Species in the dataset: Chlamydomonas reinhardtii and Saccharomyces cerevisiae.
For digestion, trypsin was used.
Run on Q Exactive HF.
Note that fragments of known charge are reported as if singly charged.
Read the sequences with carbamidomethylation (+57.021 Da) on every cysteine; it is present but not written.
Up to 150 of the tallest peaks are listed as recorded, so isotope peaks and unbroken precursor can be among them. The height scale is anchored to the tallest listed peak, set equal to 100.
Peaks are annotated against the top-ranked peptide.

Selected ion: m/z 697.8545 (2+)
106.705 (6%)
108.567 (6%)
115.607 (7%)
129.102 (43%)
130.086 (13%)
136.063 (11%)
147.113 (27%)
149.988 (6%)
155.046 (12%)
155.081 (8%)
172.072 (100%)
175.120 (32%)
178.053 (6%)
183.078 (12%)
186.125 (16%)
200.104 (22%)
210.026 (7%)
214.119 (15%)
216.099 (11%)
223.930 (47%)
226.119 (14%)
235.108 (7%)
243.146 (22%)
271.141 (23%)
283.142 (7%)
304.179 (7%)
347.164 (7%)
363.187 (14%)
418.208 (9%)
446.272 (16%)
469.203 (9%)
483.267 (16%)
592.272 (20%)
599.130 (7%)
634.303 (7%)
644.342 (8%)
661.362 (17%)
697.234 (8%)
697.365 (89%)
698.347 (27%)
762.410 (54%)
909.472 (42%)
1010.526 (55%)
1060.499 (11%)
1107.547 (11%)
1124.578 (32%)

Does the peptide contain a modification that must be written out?
No, there is none to report.

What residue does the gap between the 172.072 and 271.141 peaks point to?
The gap is 99.069, which matches valine (V), residue mass 99.068.

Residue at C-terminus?
Lysine (K)

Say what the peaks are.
{"147.113": "y1", "446.272": "y4", "661.362": "y6", "762.410": "y7", "909.472": "y8", "1010.526": "y9", "1124.578": "y10", "172.072": "b2", "271.141": "b3", "129.102": "y1-H2O", "130.086": "y1-NH3", "644.342": "y6-NH3", "1107.547": "y10-NH3", "155.046": "b2-NH3", "469.203": "b5-NH3", "243.146": "a3", "186.125": "internal-GK", "214.119": "internal-NV", "216.099": "internal-NT"}

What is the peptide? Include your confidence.
GNVNTFTSQNGKK [0.99]

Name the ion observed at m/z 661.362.
The peak at m/z 661.362 belongs to y6, i.e. the last 6 residues (SQNGKK), charge 1+.

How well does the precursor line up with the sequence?
Theoretical m/z = 697.8548, thus error = -0.4 ppm.

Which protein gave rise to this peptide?
AP-3 complex subunit beta (APL6, P46682, Saccharomyces cerevisiae), residues 731 to 743.

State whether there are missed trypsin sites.
The missed-cleavage count is 1, with no cut after K12.